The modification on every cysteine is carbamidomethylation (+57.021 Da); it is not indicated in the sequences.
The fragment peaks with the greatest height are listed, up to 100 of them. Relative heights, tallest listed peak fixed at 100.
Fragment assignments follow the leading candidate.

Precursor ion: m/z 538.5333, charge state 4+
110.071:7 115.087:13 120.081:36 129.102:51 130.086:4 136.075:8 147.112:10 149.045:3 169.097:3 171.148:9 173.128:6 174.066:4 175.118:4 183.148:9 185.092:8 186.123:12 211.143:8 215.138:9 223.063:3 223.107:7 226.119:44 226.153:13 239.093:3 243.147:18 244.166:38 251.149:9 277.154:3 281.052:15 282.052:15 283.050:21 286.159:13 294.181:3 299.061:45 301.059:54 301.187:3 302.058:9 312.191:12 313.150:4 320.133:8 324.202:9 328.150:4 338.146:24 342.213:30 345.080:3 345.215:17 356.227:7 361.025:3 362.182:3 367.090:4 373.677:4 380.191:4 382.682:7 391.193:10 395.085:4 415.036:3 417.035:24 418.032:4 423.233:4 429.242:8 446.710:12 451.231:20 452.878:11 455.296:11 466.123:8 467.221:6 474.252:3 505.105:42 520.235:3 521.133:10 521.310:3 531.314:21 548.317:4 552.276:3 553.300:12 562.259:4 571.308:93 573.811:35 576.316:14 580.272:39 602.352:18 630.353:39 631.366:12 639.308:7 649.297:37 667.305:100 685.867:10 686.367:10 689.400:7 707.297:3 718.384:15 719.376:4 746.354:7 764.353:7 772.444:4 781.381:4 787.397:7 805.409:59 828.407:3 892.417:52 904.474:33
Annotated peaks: 667.305 (b_6+), 571.308 (y_5+), 805.409 (y_7+), 892.417 (b_8+), 129.102 (y_1-H2O+), 226.119 (b_4++), 630.353 (y_12++), 580.272 (b_5+), 244.166 (y_2+), 649.297 (b_6-H2O+), 120.081 (imm(F)), 573.811 (y_11++), 904.474 (y_8+), 342.213 (int. GGKV), 338.146 (b_3+), 451.231 (b_4+), 243.147 (int. GGK), 345.215 (y_3+), 718.384 (y_6+), 286.159 (y_5++), 226.153 (y_2-H2O+), 553.300 (y_5-H2O+), 446.710 (b_8++), 186.123 (int. GK), 686.367 (y_13-NH3++ M+1), 685.867 (y_13-NH3++), 147.112 (y_1+), 251.149 (int. HL), 185.092 (int. SP), 320.133 (b_3-H2O+), 787.397 (y_7-H2O+), 764.353 (b_7+), 356.227 (int. LGGK), 382.682 (b_7++), 110.071 (imm(H)), 639.308 (a_6+), 746.354 (b_7-H2O+), 467.221 (int. HLES), 328.150 (int. PET), 423.233 (a_4+), 313.150 (int. SPQ), 373.677 (b_7-H2O++), 130.086 (y_1-NH3+), 562.259 (b_5-H2O+), 380.191 (int. EHL), 552.276 (a_5+), 474.252 (y_4+), 362.182 (int. EHL-H2O), 277.154 (y_5-H2O++)
Leading candidate: AEHLESPQLGGKVSFPETPK (confidence 0.99)
Modified residues: none
Precursor error: +1.5 ppm
Matched intensity: 66%
Protein: Homeobox protein Hox-C10 (HOXC10, Q9NYD6)
Species: Homo sapiens
Precursor neutral mass: 2150.104 Da

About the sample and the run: Sample: Homo sapiens. The protease here was trypsin. The fragmentation method was HCD.